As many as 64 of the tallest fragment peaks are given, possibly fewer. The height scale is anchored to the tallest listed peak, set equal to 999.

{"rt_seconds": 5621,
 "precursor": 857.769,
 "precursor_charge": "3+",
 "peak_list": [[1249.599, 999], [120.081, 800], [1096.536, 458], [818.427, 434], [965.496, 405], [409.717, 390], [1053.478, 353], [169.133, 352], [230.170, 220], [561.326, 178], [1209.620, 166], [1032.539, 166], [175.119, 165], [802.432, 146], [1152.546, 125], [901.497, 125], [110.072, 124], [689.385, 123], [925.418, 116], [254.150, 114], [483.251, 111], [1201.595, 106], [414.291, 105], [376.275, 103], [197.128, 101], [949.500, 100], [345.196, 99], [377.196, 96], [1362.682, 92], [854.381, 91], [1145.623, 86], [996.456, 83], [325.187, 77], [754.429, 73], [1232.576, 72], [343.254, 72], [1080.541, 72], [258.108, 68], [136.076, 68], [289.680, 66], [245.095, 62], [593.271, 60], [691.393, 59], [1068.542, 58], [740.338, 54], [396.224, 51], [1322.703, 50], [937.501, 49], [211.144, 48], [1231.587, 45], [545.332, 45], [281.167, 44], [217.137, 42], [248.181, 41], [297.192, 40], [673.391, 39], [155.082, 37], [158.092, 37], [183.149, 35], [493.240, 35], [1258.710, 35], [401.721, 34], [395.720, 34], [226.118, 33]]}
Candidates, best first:
1. [+229.1629]-LAM[+15.9949]QEFMILPVGAANFSEAMR (99%)
Theoretical neutral mass: 2570.2898 Da
Observed mass: 2570.285 Da
Residues the ladder does not order: S17-E18, A19-M20
Fragment ions:
  175.12 y(1)
  377.20 y(3)
  593.27 y(5)
  740.34 y(6)
  854.38 y(7)
  925.42 y(8)
  996.46 y(9)
  1053.48 y(10)
  1152.55 y(11)
  1249.60 y(12)
  1362.68 y(13)
  343.25 b(1)
  414.29 b(2)
  561.33 b(3)
  689.39 b(4)
  818.43 b(5)
  965.50 b(6)
  1096.54 b(7)
  1209.62 b(8)
  1322.70 b(9)
  158.09 y(1)-NH3
  1231.59 y(12)-H2O
  1232.58 y(12)-NH3
  754.43 b(5)-CH4SO
  901.50 b(6)-CH4SO
  1032.54 b(7)-CH4SO
  1145.62 b(8)-CH4SO
  1258.71 b(9)-CH4SO
  937.50 a(6)
  1068.54 a(7)
  169.13 internal-PV-CO
  183.15 internal-LP-CO
  197.13 internal-PV
  211.14 internal-LP
  254.15 internal-PVG
  258.11 internal-QE
  325.19 internal-PVGA
  396.22 internal-PVGAA
  120.08 imm. F
  230.17 intact tag

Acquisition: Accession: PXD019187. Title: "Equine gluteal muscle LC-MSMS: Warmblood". This sample is of Equus caballus origin. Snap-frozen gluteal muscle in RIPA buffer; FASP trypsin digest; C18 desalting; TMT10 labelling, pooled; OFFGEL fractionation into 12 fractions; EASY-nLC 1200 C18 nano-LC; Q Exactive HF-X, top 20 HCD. Conditions of this sample: strain: Warmblood; material: gluteus medius muscle; mixed groups: myofibrillar myopathy and control horses in one TMT10 set; extract: RIPA buffer protein extract, tryptic peptides. Peptides were generated by digestion with trypsin.